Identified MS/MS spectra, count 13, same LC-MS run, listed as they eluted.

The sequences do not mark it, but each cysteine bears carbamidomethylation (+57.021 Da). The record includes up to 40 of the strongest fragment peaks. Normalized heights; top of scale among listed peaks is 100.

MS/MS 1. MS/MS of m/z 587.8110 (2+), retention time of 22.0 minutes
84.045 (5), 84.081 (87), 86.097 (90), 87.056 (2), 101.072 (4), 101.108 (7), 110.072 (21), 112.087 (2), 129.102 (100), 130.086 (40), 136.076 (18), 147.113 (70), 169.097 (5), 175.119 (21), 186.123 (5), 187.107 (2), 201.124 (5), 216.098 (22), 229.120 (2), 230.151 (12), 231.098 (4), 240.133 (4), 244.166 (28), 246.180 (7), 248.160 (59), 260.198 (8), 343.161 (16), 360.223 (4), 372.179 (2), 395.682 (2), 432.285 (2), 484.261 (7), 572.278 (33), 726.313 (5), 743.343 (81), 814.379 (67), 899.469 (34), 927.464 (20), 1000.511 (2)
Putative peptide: RNNVSGDAITK, 99%
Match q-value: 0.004 | Measured neutral mass: 1173.607 Da
Ions assigned: K-NH3 immonium = 84.08; L/I immonium = 86.10; N immonium = 87.06; K immonium = 101.11; R-NH3 immonium = 112.09; y1-H2O = 129.10; y1-NH3 = 130.09; y1 = 147.11; internal VS-H2O = 169.10; internal VS = 187.11; y2-H2O = 230.15; y2 = 248.16; b7++ = 372.18; y4 = 432.29; b4 = 484.26; b7-NH3 = 726.31; b7 = 743.34; b8 = 814.38; a9 = 899.47; b9 = 927.46; y10-H2O = 1000.51

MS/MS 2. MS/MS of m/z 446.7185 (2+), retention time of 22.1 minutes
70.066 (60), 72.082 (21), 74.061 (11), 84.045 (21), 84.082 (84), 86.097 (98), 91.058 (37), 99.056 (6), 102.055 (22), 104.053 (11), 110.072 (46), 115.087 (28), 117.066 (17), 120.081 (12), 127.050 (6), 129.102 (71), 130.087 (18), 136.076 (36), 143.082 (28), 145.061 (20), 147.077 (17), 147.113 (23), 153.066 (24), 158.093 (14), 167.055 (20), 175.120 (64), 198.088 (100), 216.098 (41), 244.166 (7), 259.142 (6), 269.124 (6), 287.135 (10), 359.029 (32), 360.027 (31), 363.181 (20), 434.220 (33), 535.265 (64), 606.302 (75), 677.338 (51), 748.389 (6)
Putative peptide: GSAAATAGMR, 99%
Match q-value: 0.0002 | Measured neutral mass: 891.422 Da
Ions assigned: T immonium = 74.06; M immonium = 104.05; internal AA-CO = 115.09; a2 = 117.07; b2-H2O = 127.05; internal AA = 143.08; b2 = 145.06; y1-NH3 = 158.09; y1 = 175.12; b3-H2O = 198.09; b3 = 216.10; a4 = 259.14; b4-H2O = 269.12; b4 = 287.14; y3 = 363.18; y4 = 434.22; y5 = 535.27; y6 = 606.30; y7 = 677.34

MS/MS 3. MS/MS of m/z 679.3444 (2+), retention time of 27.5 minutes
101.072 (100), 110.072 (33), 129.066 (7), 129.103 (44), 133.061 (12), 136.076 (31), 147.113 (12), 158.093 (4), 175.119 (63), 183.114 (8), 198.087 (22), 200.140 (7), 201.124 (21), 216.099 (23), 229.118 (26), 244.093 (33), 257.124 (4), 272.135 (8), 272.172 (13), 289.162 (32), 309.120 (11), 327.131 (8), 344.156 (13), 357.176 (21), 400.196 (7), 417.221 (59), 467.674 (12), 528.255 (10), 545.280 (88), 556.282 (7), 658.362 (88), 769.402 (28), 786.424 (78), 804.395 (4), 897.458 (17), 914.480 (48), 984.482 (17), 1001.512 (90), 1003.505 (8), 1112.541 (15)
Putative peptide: LDQSQQLQQNR, 99%
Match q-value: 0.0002 | Measured neutral mass: 1356.674 Da
Ions assigned: Q immonium = 101.07; y1-NH3 = 158.09; y1 = 175.12; internal QS-H2O = 198.09; a2 = 201.12; internal QS = 216.10; b2 = 229.12; internal DQ = 244.09; internal QQ = 257.12; y2-NH3 = 272.14; y2 = 289.16; internal QSQ = 344.16; b3 = 357.18; y3-NH3 = 400.20; y3 = 417.22; y4-NH3 = 528.26; y4 = 545.28; y9-H2O++ = 556.28; y5 = 658.36; y6-NH3 = 769.40; y6 = 786.42; y7-NH3 = 897.46; y7 = 914.48; y8-NH3 = 984.48; y8 = 1001.51; y9-NH3 = 1112.54

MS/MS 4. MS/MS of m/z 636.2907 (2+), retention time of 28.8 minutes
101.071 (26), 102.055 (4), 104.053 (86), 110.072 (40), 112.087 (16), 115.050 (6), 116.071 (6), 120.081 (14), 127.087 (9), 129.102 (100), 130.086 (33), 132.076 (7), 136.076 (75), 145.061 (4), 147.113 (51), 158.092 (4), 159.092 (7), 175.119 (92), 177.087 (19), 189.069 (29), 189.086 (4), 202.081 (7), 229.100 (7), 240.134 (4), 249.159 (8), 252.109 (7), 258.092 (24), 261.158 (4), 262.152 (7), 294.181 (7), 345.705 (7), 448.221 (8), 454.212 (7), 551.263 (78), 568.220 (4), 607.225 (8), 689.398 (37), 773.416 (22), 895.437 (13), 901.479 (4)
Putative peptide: MGSTSEKPCFK, 99%
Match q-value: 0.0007 | Measured neutral mass: 1270.567 Da
Ions assigned: E immonium = 102.06; M immonium = 104.05; F immonium = 120.08; y1-H2O = 129.10; y1-NH3 = 130.09; y1 = 147.11; b2 = 189.07; b3-H2O = 258.09; y2 = 294.18; y7++ = 448.22; y3 = 454.21; y4 = 551.26; y7 = 895.44

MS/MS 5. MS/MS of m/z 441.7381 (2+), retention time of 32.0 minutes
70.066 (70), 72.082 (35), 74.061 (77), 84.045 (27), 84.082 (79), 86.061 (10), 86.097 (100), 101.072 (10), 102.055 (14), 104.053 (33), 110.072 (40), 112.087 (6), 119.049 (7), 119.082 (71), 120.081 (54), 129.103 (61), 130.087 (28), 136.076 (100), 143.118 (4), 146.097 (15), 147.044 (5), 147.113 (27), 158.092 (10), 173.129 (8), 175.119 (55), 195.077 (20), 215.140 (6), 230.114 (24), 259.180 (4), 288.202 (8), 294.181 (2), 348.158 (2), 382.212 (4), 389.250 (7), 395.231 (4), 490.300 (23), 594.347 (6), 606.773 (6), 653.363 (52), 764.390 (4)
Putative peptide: TQYTTLR, 99%
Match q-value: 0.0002 | Measured neutral mass: 881.462 Da
Ions assigned: a1 = 74.06; Q-NH3 immonium = 84.05; L/I immonium = 86.10; Q immonium = 101.07; R-NH3 immonium = 112.09; Y immonium = 136.08; y1-NH3 = 158.09; y1 = 175.12; internal TL = 215.14; b2 = 230.11; y2 = 288.20; y6-H2O++ = 382.21; y3 = 389.25; y4 = 490.30; y5 = 653.36; y6-NH3 = 764.39

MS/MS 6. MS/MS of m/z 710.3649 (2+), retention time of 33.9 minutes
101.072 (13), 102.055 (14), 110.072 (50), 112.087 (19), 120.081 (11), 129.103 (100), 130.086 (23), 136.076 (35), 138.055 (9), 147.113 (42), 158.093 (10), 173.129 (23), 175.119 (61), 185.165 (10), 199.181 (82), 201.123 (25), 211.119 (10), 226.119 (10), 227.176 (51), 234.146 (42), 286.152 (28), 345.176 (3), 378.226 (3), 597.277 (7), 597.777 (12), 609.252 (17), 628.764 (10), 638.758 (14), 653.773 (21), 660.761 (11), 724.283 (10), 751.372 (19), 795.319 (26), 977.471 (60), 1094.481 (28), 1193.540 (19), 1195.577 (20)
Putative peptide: ILVGNKADMDESK, 90%
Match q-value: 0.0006 | Measured neutral mass: 1418.715 Da
Ions assigned: E immonium = 102.06; y1-H2O = 129.10; y1-NH3 = 130.09; y1 = 147.11; a2 = 199.18; b2 = 227.18; y2 = 234.15; y3-H2O = 345.18; y11++ = 597.28; y5 = 609.25; y6 = 724.28; y7 = 795.32; y10 = 1094.48; y11 = 1193.54

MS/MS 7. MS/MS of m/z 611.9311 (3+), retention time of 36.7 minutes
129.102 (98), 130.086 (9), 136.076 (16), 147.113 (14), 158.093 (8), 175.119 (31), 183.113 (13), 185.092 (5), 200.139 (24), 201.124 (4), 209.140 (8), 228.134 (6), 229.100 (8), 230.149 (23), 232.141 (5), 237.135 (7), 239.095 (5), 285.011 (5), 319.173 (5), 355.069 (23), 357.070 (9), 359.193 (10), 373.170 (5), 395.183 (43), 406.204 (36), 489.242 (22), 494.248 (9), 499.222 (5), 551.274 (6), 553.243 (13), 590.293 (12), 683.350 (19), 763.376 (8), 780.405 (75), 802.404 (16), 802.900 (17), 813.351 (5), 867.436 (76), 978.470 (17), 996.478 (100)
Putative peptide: AWHVGPTDSDNTM[Oxidation]SSGR, 99%
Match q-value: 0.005 | Measured neutral mass: 1832.771 Da
Ions assigned: y1-NH3 = 158.09; y1 = 175.12; y2 = 232.14; y3 = 319.17; b3 = 395.18; y4 = 406.20; y5-CH4SO = 489.24; b4 = 494.25; b5 = 551.27; y5 = 553.24; y6-CH4SO = 590.29

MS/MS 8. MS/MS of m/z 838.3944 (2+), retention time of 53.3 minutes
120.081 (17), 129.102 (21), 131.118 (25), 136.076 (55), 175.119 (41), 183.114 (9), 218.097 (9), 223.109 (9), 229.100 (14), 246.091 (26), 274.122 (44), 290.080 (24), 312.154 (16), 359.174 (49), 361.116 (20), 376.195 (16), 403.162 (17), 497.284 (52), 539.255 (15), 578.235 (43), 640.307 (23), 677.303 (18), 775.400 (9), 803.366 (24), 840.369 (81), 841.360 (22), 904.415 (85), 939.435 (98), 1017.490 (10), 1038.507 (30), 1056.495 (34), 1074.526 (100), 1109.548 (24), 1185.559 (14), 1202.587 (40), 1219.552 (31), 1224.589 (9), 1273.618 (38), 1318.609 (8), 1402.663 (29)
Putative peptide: LCEAQGITYTYGSGR, 99%
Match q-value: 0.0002 | Measured neutral mass: 1674.774 Da
Ions assigned: Y immonium = 136.08; y1 = 175.12; b2 = 274.12; internal CE = 290.08; y4-NH3 = 359.17; internal CEA = 361.12; y4 = 376.20; b3 = 403.16; y5 = 539.26; y6 = 640.31; y7 = 803.37; y8 = 904.42; y9 = 1017.49; y10-H2O = 1056.50; y10 = 1074.53; y11-NH3 = 1185.56; y11 = 1202.59; y12 = 1273.62; y13 = 1402.66

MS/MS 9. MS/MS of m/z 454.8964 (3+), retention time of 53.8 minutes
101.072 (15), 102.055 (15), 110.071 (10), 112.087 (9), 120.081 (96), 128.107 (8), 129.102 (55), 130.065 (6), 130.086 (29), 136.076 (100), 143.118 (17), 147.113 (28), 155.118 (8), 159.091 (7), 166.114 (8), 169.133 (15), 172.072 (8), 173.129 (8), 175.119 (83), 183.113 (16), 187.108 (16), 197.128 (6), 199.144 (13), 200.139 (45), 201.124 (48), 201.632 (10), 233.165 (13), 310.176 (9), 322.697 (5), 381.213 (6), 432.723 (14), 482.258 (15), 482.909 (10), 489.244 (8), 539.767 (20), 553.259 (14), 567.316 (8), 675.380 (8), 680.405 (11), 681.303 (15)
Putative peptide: NGLDVFEADARR, 99%
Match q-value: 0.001 | Measured neutral mass: 1361.667 Da
Ions assigned: E immonium = 102.06; R-NH3 immonium = 112.09; F immonium = 120.08; y2++ = 166.11; b2 = 172.07; y1 = 175.12; y3++ = 201.63; y7++ = 432.72; y8++ = 482.26; y9++ = 539.77

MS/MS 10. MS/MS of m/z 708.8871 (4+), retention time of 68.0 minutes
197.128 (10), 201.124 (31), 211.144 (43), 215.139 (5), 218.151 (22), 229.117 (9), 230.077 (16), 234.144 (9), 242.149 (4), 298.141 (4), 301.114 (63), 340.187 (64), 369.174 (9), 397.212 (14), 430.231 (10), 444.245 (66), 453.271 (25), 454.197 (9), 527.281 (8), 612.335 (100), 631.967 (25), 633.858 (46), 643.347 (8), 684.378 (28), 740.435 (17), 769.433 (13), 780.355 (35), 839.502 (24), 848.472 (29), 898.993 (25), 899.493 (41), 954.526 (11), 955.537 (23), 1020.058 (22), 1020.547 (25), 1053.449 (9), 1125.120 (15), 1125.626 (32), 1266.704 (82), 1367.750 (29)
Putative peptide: GLANDLPLELTGTAVTPSKDVKPAPEAK, 99%
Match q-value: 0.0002 | Protein's organism: Arabidopsis thaliana | Measured neutral mass: 2831.519 Da
Ions assigned: internal LT-H2O = 197.13; y2-NH3 = 201.12; internal LP = 211.14; internal LT = 215.14; y2 = 218.15; internal DL = 229.12; internal ND = 230.08; b3 = 242.15; internal APE = 298.14; internal AND = 301.11; internal PLE = 340.19; internal APEA = 369.17; internal SKDV = 430.23; y4 = 444.25; internal LPLE = 453.27; b5-NH3 = 454.20; internal PSKDV = 527.28; y6 = 612.34; y12++ = 633.86; y13++ = 684.38; y7 = 740.44; y15++ = 769.43; y8 = 839.50; y17++ = 848.47; y18++ = 898.99; y18++ 13C = 899.49; y9 = 954.53; y19++ = 955.54; y20++ = 1020.06; y22++ = 1125.12; y22++ 13C = 1125.63; y12 = 1266.70; y13 = 1367.75

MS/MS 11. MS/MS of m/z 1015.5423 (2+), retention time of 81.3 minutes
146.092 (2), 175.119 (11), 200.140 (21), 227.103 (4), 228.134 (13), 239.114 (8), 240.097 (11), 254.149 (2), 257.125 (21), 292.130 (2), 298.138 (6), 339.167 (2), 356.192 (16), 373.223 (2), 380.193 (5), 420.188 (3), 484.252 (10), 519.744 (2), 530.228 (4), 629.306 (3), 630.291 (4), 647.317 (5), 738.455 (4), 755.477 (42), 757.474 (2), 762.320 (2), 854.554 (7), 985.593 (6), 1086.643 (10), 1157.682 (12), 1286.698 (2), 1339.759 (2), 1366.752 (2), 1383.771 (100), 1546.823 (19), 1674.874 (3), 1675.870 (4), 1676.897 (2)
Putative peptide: NIQQYPEATMVPGVLTIR, 99%
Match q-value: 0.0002 | Measured neutral mass: 2029.070 Da
Ions assigned: y1 = 175.12; a2 = 200.14; internal PE = 227.10; b2 = 228.13; internal VPG = 254.15; internal QQ = 257.13; internal QY = 292.13; internal PEA = 298.14; b3-NH3 = 339.17; b3 = 356.19; internal QQY = 420.19; b4 = 484.25; internal PEATM = 530.23; b5-H2O = 629.31; b5-NH3 = 630.29; b5 = 647.32; y7-NH3 = 738.46; y7 = 755.48; y8 = 854.55; y9 = 985.59; y10 = 1086.64; y11 = 1157.68; y12 = 1286.70; y13-NH3 = 1366.75; y13 = 1383.77; y14 = 1546.82; y15 = 1674.87; y15 13C = 1675.87

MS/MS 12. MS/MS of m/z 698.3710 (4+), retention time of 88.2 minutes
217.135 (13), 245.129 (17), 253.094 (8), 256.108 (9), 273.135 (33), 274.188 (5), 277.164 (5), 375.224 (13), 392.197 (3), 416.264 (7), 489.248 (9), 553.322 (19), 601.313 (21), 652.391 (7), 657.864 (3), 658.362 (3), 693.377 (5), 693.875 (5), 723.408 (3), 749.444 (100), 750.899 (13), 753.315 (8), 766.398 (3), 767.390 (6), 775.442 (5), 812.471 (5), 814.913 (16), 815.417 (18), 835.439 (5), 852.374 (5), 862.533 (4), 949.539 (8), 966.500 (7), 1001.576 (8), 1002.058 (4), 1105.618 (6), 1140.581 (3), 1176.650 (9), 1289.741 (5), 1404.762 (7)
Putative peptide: NWPPFFPLIHHDIANEIPVHLQR, 90%
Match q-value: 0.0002 | Measured neutral mass: 2789.455 Da
Ions assigned: internal PF-CO = 217.14; internal PF = 245.13; internal HD = 253.09; a2 = 273.14; y4++ = 277.16; y6++ = 375.22; internal PFF = 392.20; y3 = 416.26; internal PPFF = 489.25; y4 = 553.32; y5 = 652.39; parent-H2O++++ = 693.88; y6 = 749.44; y7 = 862.53; y9 = 1105.62; y10 = 1176.65; y11 = 1289.74; y12 = 1404.76

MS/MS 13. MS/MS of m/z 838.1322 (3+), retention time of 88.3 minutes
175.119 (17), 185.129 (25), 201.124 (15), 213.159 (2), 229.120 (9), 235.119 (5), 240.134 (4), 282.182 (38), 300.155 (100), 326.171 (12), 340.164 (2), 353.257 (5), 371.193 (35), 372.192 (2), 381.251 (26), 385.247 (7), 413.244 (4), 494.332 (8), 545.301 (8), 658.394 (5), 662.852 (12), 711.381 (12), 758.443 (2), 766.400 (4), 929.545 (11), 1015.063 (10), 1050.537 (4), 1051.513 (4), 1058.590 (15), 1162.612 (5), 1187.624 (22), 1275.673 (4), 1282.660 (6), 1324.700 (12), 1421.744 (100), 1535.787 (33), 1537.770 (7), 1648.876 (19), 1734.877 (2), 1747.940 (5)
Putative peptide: IADLAPAIVLNPHEETGILGEAIR, 99%
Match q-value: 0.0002 | Protein's organism: Arabidopsis thaliana | Measured neutral mass: 2511.375 Da
Ions assigned: y1 = 175.12; b2 = 185.13; internal DL-CO = 201.12; internal IV = 213.16; internal DL = 229.12; internal PH = 235.12; internal APA = 240.13; internal LAP = 282.18; b3 = 300.16; internal ADLA = 371.19; internal PAIV = 381.25; a4 = 385.25; b4 = 413.24; internal PAIVL = 494.33; y5 = 545.30; y6 = 658.39; y12++ = 662.85; y13++ = 711.38; y9 = 929.55; y19++ = 1015.06; y10 = 1058.59; y11 = 1187.62; y12 = 1324.70; y13 = 1421.74; y14 = 1535.79; y15 = 1648.88; y16 = 1747.94

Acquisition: The material is from Arabidopsis thaliana. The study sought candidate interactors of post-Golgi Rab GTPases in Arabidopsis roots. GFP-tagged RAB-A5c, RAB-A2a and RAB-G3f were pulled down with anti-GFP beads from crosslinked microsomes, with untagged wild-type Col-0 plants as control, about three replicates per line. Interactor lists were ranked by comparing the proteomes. Liquid-grown seedling roots treated with NAA; DTSSP crosslinking, microsome solubilisation in CHAPS, anti-GFP magnetic bead co-IP; short SDS-PAGE, in-gel trypsin digestion; C18 nanoLC 60 min gradient, Q Exactive HF, top-12 HCD. Sample conditions: strain: Col-0; material: roots; treatment: naphthyl acetic acid; dose: 5 µM; time: 3 days after treatment (17 days growth); medium: 0.3x Murashige and Skoog, 1% sucrose, liquid; extract: anti-GFP co-immunoprecipitation of crosslinked microsomes. Protease: trypsin.